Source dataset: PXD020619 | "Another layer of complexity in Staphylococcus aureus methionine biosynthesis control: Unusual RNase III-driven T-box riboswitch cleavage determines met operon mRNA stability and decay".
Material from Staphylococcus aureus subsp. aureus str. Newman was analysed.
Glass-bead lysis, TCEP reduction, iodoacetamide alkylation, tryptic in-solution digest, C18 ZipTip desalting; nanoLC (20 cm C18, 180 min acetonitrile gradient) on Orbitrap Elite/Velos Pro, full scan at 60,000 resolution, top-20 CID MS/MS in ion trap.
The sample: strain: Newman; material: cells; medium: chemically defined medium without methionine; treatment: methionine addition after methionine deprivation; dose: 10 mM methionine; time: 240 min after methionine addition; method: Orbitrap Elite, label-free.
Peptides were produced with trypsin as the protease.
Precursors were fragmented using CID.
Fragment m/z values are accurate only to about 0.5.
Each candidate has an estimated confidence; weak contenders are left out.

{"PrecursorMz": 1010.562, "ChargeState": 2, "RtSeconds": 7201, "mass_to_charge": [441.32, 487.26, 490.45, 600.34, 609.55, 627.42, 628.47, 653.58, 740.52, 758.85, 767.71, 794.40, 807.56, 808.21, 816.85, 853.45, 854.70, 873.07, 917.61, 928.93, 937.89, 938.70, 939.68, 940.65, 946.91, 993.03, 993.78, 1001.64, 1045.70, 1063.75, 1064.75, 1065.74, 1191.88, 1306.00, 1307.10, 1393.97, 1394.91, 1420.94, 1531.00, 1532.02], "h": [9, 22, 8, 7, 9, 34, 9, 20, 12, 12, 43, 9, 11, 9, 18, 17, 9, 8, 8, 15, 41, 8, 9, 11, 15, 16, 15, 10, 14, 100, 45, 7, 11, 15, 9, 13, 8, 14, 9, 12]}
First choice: [Gln->pyro-Glu]-QFLDLDNKPILIHTLEK (leaning, 70%); alternatively [Gln->pyro-Glu]-QFLDIDNKPILIHTIEK (doubtful, 30%)
These differ only by I and L, which have the same mass.
Measured neutral mass: 2019.109 Da
Annotated peaks, taking the likeliest candidate: {"487.26": "b4", "490.45": "y4", "600.34": "b5", "627.42": "y5", "628.47": "y5 isotope", "653.58": "y11 2+", "740.52": "y6", "767.71": "y13 2+", "853.45": "y7", "937.89": "b16 2+", "1001.64": "prec-H2O 2+", "1045.70": "y9-H2O", "1063.75": "y9", "1064.75": "y9 isotope", "1191.88": "y10", "1306.00": "y11", "1307.10": "y11 isotope", "1393.97": "b12", "1394.91": "b12 isotope", "1420.94": "y12", "1531.00": "b13"}